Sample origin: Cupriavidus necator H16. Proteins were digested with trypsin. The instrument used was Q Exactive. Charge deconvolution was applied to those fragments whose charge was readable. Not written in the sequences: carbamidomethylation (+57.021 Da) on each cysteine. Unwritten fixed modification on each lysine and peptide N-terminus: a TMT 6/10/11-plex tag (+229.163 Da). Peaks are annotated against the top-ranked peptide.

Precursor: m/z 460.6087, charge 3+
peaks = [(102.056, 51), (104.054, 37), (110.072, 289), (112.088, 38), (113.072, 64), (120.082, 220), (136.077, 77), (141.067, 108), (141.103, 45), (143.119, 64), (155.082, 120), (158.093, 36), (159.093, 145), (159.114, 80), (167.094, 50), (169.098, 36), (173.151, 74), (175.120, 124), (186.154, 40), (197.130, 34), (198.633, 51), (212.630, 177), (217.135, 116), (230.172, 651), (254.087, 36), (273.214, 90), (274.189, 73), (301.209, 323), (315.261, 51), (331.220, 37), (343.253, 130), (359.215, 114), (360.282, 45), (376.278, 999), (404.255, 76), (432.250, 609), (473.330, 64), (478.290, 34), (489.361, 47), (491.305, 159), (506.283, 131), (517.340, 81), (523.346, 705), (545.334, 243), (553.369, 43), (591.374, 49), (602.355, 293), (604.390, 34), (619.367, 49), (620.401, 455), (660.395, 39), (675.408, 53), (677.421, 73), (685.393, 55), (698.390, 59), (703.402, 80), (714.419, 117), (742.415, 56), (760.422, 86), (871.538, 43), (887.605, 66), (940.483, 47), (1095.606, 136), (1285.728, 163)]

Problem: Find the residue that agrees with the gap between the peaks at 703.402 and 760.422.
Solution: It works out to 57.020, which fits glycine (G) (residue mass 57.021).

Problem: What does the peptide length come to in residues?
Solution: It contains 9 residues.

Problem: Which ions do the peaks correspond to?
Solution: 376.278 (y1 +K); 523.346 (y2 +F); 620.401 (y3 +P); 677.421 (y4 +G); 301.209 (b1 +A); 432.250 (b2 +M); 545.334 (b3 +I); 602.355 (b4 +G); 703.402 (b5 +T); 760.422 (b6 +G); 660.395 (y4-NH3); 685.393 (b5-H2O); 742.415 (b6-H2O); 273.214 (a1); 404.255 (a2); 517.340 (a3); 675.408 (a5); 155.082 (GP internal); 104.054 (imm. M); 120.082 (imm. F); 230.172 (whole tag)

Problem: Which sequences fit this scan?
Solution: AMIGTGPFK (99%)

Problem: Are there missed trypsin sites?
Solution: It has none.